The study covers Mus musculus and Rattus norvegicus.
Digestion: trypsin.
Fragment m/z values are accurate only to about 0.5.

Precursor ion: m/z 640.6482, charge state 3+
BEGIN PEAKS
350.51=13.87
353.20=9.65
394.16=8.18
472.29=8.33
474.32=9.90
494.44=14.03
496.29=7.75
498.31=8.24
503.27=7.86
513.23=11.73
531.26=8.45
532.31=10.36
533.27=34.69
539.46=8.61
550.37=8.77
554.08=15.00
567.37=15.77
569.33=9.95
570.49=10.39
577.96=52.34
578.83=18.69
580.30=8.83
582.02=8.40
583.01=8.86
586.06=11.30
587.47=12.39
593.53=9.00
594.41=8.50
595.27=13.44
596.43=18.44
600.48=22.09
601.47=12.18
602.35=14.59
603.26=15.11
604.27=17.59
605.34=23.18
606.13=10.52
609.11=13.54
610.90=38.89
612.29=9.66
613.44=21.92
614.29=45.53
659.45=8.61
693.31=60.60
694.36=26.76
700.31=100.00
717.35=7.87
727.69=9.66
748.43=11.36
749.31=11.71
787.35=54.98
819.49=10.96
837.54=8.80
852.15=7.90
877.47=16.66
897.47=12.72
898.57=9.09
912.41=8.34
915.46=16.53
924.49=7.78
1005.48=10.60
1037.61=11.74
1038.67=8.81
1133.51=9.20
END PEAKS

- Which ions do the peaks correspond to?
  y4	474.32
y5	603.26
y6	700.31
y7	787.35
y7 2+	394.16
y8	915.46
y11 2+	614.29
b4	533.27
b5	693.31
b7	877.47
b8	1005.48
b8 2+	503.27
b9	1133.51
b9 2+	567.37
b10 2+	610.90
b11 2+	659.45

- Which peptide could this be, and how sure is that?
  KQYLC(cam)PSQQSPEDLAR
Confidence in the match: high, 99%
Competing matches: n/a

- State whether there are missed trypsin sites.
  1 (after K1).

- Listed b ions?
  b4, b5, b7, b8, b9, b10 and b11.